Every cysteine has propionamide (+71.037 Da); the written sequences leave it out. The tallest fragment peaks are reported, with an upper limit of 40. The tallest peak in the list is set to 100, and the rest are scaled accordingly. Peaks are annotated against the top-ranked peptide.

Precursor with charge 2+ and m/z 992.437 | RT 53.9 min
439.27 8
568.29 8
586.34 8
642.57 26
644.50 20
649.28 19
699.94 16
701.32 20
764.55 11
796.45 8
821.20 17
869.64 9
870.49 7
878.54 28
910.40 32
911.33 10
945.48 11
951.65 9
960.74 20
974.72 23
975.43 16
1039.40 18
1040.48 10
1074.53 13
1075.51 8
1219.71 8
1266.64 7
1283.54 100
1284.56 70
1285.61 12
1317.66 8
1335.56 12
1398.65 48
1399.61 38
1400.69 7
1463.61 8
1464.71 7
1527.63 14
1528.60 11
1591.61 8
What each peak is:
* 649.28 = y6+
* 796.45 = y7+ +M[+15.9949]
* 910.40 = y8+ +N
* 1039.40 = y9+ +E
* 1283.54 = y11+ +PF
* 642.57 = y11++
* 1398.65 = y12+ +D
* 699.94 = y12++
* 1527.63 = y13+ +E
* 764.55 = y13++
* 821.20 = y14++ +L
* 878.54 = y15++ +D
* 586.34 = b5+
* 701.32 = b6+ +D
* 945.48 = b8+ +PF
* 1074.53 = b9+ +E
* 1335.56 = b11+ +NM[+15.9949]
* 1463.61 = b13+ +GA
* 1591.61 = b14+ +Q
* 1266.64 = y11-NH3+
* 439.27 = b4-H2O+
* 568.29 = b5-H2O+
* 1317.66 = b11-H2O+
* 911.33 = y8+ 13C
* 1040.48 = y9+ 13C
* 1075.51 = b9+ 13C
* 1284.56 = y11+ 13C
* 1399.61 = y12+ 13C
* 1464.71 = b13+ 13C
* 1528.60 = y13+ 13C
Peptide call: EVDLEDPFENM[+15.9949]GAQM[+15.9949]VK (confident, 99%)
PTMs: oxidation on M11 and oxidation on M15 | Theoretical neutral mass: 1982.8601 Da | Explained intensity: 82% | Bond coverage: 11 of 16 | Stretches of unproven order: E1-V2, P7-F8, G12-A13, M15-K17

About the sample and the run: Experimental condition: run type: fraction series; organism: Methanosaeta and Candidatus Velamenicoccus archaeovorus (enrichment culture); material: cells; medium: methanogenic medium with limonene as carbon source; extract: 10 000 S pellet (10kS cells); fraction: gel slice 02. Proteolysis: trypsin. MS instrument: LTQ Orbitrap Velos | fragmentation: CID. MS2 resolution: low (0.5 m/z tolerance).